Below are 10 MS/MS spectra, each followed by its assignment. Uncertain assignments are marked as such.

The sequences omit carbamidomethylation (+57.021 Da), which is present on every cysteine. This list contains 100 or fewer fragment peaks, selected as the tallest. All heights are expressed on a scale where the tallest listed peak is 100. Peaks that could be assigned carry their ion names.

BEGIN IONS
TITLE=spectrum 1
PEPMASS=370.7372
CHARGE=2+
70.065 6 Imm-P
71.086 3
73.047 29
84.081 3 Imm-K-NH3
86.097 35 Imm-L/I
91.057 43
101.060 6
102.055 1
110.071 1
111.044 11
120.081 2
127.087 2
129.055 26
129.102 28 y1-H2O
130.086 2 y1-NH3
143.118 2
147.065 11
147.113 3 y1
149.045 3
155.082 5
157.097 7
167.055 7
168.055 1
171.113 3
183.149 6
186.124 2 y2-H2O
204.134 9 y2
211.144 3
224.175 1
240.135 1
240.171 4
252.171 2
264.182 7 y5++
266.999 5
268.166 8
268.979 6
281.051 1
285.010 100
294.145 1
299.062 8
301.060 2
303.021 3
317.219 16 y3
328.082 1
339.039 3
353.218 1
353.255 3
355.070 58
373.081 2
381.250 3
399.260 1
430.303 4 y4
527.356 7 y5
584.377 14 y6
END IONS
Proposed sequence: [Acetyl]-LGPILGK selected as M+1 [probable, 90%]
Chemical formula: C35H62N8O9
Backbone bonds with an ion: 6 of 6

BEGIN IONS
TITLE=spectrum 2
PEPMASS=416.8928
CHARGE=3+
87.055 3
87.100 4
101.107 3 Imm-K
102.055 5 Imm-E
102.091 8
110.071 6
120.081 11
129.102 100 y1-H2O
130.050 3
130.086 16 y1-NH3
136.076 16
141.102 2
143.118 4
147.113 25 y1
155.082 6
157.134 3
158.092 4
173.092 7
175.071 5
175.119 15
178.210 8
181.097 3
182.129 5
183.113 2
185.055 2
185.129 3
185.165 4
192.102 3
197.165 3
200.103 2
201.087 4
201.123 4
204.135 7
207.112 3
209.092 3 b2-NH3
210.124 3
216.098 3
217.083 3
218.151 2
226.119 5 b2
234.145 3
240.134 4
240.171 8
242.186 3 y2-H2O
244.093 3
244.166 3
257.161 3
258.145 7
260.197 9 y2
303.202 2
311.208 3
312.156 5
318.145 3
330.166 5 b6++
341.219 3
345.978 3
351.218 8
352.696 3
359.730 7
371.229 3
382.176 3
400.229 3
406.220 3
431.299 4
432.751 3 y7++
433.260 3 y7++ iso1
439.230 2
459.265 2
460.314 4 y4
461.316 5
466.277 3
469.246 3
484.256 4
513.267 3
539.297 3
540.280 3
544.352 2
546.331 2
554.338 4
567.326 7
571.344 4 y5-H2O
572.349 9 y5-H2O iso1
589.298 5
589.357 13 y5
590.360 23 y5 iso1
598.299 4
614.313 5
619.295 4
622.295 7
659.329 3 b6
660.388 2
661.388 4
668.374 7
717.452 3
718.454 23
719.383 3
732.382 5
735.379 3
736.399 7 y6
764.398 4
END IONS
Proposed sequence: PQTGKM[Oxidation]ELSLK selected as M+1 [secure, 99%]
Chemical formula: C53H94N14O18S
Backbone bonds with an ion: 7 of 10

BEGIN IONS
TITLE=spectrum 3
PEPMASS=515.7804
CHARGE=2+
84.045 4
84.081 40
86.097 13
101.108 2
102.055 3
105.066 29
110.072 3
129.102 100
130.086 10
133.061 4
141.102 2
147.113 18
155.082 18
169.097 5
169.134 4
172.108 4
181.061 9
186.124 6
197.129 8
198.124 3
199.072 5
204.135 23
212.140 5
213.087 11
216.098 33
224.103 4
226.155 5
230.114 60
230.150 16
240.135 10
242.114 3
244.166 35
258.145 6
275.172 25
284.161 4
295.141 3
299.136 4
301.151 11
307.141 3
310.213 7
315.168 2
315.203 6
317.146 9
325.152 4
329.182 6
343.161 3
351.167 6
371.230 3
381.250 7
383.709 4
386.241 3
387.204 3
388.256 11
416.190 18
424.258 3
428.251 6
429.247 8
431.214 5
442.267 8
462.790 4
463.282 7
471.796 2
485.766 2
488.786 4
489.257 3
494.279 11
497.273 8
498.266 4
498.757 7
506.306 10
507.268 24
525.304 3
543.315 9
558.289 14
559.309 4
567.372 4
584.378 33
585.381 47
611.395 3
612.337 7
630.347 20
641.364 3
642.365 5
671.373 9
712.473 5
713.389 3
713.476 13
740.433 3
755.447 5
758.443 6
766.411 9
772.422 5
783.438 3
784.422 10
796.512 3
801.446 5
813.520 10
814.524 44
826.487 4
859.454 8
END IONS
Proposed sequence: unassigned

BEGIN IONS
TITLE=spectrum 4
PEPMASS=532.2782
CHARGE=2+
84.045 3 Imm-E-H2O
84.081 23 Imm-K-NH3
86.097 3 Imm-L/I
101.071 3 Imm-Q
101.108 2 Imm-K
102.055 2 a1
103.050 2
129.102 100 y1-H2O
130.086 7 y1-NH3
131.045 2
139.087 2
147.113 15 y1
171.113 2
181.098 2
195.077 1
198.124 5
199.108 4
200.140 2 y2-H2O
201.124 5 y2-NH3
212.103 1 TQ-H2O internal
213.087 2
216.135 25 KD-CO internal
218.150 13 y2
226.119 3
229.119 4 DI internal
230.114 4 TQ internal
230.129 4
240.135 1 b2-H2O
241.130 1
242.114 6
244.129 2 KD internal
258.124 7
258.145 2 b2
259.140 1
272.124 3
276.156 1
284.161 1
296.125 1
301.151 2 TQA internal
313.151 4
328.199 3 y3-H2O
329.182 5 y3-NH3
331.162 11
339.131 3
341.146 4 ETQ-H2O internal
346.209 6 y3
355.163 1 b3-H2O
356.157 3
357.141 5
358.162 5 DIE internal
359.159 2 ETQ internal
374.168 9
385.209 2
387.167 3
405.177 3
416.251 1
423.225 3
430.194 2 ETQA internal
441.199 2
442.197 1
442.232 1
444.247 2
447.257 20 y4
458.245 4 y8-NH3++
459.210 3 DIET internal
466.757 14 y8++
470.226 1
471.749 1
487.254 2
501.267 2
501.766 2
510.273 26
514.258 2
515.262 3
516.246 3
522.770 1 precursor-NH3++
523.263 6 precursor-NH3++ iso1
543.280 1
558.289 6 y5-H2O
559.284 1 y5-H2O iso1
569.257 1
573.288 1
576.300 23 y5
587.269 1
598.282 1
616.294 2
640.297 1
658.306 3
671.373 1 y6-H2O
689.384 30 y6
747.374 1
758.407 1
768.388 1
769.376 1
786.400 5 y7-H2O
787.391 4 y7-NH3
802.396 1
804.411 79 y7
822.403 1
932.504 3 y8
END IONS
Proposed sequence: [Acetyl]-SKDIETQAK selected as M+2 [probable, 90%]
Chemical formula: C44H76N12O18
Backbone bonds with an ion: 8 of 8

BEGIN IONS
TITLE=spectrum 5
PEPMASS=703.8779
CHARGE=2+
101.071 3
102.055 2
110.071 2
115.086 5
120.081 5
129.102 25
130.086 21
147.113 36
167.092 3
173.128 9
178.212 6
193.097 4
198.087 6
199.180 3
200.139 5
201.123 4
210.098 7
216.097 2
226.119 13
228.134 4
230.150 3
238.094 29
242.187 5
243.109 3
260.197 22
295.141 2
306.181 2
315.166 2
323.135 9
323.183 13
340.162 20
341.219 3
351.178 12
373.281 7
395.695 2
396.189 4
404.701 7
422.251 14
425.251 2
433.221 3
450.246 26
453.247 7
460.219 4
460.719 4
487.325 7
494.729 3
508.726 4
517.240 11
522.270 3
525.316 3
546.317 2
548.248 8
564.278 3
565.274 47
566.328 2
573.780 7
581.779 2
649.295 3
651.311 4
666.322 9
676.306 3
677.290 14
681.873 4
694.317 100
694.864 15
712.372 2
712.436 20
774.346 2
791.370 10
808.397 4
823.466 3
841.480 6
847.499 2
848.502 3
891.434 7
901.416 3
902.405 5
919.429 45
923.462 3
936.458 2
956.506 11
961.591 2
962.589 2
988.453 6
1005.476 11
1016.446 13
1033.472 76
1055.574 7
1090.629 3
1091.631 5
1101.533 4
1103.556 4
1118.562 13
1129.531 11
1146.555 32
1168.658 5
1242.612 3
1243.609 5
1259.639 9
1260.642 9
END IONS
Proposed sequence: no peptide assigned

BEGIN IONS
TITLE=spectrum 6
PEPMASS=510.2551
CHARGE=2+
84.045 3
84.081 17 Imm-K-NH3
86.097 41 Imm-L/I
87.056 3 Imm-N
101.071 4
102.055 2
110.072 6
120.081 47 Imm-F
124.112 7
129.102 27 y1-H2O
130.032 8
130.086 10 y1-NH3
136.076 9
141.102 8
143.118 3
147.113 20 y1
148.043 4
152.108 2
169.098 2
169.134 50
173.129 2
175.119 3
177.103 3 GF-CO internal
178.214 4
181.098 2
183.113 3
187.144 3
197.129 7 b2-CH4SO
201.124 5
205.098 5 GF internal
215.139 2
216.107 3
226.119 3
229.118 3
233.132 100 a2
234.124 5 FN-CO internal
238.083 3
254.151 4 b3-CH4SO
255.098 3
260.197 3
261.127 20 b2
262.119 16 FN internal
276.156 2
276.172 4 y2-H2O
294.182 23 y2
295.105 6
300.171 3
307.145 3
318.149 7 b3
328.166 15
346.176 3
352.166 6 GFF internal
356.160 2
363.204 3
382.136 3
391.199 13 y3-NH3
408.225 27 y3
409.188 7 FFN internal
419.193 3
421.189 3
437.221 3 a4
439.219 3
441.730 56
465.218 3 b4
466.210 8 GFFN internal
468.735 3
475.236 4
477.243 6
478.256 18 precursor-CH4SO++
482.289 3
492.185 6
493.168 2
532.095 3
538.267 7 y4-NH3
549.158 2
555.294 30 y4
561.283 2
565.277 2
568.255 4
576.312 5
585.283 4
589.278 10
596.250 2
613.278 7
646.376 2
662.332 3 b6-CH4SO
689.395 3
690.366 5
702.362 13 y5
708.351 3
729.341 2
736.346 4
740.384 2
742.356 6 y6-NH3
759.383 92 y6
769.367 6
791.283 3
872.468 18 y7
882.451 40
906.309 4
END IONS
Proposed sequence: M[Oxidation]LGFFNFK [secure, 99%]
Chemical formula: C50H70N10O11S
Backbone bonds with an ion: 7 of 7

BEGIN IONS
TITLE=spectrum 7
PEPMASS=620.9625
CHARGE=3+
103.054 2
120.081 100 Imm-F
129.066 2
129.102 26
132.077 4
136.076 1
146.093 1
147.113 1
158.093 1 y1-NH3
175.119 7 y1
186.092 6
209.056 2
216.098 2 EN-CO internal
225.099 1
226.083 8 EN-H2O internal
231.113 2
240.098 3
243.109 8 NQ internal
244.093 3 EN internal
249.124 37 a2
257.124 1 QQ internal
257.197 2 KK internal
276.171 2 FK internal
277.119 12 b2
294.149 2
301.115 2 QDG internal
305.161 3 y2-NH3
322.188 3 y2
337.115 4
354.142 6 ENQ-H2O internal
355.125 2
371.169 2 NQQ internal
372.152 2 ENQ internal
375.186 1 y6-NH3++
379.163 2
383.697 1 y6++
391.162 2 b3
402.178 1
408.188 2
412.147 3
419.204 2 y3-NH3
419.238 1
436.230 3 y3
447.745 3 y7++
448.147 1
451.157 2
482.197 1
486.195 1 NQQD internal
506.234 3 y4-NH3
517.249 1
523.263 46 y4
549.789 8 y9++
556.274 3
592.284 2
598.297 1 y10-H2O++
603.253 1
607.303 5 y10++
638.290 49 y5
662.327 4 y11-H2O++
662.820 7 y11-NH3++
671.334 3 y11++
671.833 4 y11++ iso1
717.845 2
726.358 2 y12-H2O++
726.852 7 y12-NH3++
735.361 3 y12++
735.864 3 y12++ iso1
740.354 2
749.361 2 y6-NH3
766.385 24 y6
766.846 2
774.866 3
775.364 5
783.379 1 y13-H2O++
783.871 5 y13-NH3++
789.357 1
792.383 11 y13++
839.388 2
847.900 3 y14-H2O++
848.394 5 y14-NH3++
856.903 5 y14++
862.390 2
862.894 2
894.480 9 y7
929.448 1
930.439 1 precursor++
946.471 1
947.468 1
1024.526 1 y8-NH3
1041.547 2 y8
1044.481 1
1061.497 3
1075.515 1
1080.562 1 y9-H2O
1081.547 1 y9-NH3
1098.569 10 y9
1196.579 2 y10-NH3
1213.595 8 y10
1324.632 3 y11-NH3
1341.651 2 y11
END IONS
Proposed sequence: FENQQDGFKKN[Deamidated]SNFR selected as M+1 [secure, 99%]
Chemical formula: C81H118N24O27
Backbone bonds with an ion: 14 of 14

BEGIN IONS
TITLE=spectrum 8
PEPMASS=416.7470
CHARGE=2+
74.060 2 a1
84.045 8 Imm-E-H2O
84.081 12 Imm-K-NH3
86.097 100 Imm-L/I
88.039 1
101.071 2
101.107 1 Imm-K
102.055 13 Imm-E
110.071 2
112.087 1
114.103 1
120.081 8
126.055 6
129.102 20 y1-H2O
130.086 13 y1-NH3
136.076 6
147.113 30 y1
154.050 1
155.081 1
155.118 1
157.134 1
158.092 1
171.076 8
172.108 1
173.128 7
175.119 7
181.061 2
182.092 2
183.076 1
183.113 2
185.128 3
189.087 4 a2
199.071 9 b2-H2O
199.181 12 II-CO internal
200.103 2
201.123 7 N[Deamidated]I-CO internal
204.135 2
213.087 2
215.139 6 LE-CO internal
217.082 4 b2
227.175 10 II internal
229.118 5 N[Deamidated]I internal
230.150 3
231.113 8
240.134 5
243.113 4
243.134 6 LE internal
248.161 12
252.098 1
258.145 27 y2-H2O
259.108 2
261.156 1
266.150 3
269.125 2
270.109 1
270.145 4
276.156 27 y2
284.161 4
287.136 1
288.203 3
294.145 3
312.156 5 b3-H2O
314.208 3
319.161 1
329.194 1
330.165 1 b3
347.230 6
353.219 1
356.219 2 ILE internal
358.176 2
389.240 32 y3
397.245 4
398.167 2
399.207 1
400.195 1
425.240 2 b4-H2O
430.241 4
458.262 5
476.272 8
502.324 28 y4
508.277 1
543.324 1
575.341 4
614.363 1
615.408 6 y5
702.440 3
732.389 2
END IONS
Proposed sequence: TN[Deamidated]IILEK selected as M+1 [secure, 99%]
Chemical formula: C37H66N8O13
Backbone bonds with an ion: 5 of 6

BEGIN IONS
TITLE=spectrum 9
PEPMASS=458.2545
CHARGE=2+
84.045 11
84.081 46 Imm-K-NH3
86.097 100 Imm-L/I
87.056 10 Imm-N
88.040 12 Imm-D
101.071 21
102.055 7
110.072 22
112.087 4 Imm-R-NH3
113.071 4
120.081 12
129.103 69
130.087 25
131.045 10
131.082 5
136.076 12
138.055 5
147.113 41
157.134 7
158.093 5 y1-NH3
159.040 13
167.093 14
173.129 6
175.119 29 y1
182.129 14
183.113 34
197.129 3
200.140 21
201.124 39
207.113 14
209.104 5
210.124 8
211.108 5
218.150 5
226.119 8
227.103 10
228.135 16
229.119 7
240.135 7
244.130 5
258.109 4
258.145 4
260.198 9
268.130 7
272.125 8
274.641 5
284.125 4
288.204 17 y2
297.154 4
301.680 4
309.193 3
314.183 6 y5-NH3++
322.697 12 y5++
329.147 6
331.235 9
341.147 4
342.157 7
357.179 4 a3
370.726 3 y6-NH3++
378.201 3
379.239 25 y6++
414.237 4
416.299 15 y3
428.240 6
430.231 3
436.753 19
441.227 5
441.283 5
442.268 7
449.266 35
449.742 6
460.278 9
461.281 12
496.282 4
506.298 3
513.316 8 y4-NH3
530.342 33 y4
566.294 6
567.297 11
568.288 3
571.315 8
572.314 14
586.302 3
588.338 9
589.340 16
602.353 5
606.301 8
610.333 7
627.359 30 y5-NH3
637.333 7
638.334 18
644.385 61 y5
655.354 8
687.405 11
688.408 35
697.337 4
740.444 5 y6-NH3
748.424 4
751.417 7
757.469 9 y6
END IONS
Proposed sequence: [Acetyl]-DLNNKLR selected as M+1 [probable, 90%]
Chemical formula: C38H67N13O13
Backbone bonds with an ion: 6 of 6

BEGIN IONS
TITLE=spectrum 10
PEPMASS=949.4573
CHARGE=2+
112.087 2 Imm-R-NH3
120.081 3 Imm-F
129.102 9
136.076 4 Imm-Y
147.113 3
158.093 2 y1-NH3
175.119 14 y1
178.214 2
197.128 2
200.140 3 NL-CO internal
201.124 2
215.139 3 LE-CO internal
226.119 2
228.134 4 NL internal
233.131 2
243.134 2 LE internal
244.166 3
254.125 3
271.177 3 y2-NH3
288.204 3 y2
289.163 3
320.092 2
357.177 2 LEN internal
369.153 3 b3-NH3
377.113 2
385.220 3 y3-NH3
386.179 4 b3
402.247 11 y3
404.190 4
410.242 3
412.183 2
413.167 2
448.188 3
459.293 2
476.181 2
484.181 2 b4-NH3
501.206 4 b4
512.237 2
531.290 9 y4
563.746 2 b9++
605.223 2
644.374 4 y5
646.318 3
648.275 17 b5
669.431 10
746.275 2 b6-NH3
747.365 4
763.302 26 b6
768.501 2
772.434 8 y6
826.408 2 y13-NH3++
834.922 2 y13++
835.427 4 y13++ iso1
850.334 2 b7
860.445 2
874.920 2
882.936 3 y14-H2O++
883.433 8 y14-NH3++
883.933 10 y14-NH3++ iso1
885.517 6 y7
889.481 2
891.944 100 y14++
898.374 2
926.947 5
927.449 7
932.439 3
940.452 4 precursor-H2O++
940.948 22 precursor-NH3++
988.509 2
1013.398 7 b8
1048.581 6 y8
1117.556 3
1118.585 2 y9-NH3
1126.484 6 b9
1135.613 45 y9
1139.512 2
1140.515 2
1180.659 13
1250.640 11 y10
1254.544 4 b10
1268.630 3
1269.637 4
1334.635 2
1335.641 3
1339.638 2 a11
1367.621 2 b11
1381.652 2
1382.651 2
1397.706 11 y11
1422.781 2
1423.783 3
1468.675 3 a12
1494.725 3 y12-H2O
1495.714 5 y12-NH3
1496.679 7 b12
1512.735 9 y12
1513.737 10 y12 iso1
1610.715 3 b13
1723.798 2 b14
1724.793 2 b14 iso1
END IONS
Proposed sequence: N[Deamidated]NRDFN[Deamidated]SYIQLENLR [probable, 95%]
Chemical formula: C81H124N24O29
Backbone bonds with an ion: 14 of 14

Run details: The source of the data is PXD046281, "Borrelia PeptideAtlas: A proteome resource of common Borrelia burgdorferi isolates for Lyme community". Source species: Borreliella burgdorferi. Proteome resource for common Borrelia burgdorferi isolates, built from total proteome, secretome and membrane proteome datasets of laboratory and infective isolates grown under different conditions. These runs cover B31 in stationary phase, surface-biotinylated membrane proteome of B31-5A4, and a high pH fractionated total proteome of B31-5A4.